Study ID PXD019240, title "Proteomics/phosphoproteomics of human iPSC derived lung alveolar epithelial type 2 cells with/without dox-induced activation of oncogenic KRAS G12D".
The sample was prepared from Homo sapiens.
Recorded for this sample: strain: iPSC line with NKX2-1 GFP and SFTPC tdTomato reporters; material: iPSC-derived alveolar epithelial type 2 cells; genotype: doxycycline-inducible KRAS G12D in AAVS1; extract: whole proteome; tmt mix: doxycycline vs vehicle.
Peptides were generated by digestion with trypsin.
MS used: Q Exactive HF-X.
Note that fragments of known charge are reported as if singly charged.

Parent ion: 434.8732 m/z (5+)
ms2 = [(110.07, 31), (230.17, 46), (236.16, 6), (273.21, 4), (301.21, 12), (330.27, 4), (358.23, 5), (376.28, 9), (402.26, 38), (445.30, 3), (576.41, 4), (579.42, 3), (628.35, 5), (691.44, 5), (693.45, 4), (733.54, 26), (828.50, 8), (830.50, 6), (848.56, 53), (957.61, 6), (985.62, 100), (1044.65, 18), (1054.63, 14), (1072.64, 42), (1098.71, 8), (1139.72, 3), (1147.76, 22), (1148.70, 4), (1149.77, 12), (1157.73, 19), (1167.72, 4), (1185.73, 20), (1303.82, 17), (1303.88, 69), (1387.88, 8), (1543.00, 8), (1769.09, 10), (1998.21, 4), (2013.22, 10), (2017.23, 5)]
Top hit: [+229.1629]-ATPEK[+229.1629]SLHDK[+229.1629]K[+229.1629]
Confidence in the match: very high
Chemical formula: C86[13C]16H172N20[15N]4O26
Monoisotopic mass: 2169.3293 Da
Error: +0.2 ppm
Cleavages seen: 9 of 10
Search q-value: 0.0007
Taxon: Homo sapiens
Precursor neutral mass: 2169.330 Da
Order taken from the database: P3-E4
Annotation: [(110.07, "immonium H"), (230.17, "intact tag"), (273.21, "a1"), (301.21, "b1"), (376.28, "y1"), (402.26, "b2"), (445.30, "int. K[+229.1629]S"), (628.35, "b4"), (733.54, "y2"), (848.56, "y3"), (957.61, "a5"), (985.62, "b5"), (1044.65, "a6"), (1054.63, "b6-H2O"), (1072.64, "b6"), (1098.71, "y5"), (1157.73, "a7"), (1167.72, "b7-H2O"), (1185.73, "b7"), (1543.00, "y7"), (1769.09, "y9")]